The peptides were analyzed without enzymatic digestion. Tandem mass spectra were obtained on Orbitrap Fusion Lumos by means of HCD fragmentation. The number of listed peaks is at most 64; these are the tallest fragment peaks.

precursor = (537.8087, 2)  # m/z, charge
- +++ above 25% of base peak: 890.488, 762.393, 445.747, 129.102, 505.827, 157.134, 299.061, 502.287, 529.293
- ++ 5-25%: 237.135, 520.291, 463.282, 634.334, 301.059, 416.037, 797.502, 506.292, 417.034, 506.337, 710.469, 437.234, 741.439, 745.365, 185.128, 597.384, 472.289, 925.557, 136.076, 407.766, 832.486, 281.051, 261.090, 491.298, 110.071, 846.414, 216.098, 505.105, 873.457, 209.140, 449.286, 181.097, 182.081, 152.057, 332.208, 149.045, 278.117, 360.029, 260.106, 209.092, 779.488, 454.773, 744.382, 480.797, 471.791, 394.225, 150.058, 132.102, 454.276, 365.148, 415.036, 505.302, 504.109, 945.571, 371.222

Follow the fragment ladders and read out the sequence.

Neutral precursor mass: 1073.603 Da, from m/z 537.8087 at charge 2+.

y series, reading in from the C-terminus, initial value water plus a proton (19.018):
y1 150.058: +131.040 = M
y2 278.117: +128.059 = Q
y3 365.148: +87.031 = S
y5 634.334: +269.186 = a gap that fits L/I + R (order open)
y6 762.393: +128.059 = Q
y7 890.488: +128.095 = K
Subtracting the last y ion from MH+: 184.12 = a gap that fits A + L/I (order open)

b ladder (N-terminus first), start = proton (1.007):
b2 185.128: +184.121 = a gap that fits A + L/I (order open)
b(n) 597.384: +412.256 = a gap, left open
b(n) 710.469: +113.085 = L/I
b(n) 797.502: +87.033 = S
b(n) 925.557: +128.055 = Q
Spacing between the final b ion and MH+ minus water: 131.04 = M

From b 597.384, y 634.334 and the neutral mass: 156.10 = R

So far the sequence reads [184.121]KQRLSQM, with masses in place of the unread parts. Each L may be isoleucine.

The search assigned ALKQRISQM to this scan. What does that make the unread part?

AL weighs 184.121, for the gap of 184.121.
The whole peptide comes to 1073.602 Da, against 1073.603 measured.

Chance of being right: 99%
Assignments: y(1) at 150.058; a(2) at 157.134; b(2) at 185.128; int(SQ) at 216.098; y(2)-H2O at 260.106; y(2)-NH3 at 261.090; y(2) at 278.117; y(3) at 365.148; y(7)-NH3^2+ at 437.234; y(7)^2+ at 445.747; b(8)-H2O^2+ at 454.276; b(8)-NH3^2+ at 454.773; b(8)^2+ at 463.282; y(8)^2+ at 502.287; parent-NH3^2+ at 529.293; b(5) at 597.384; y(5) at 634.334; b(6) at 710.469; y(6)-H2O at 744.382; y(6)-NH3 at 745.365; y(6) at 762.393; b(7)-H2O at 779.488; b(7) at 797.502; y(7)-NH3 at 873.457; y(7) at 890.488; b(8) at 925.557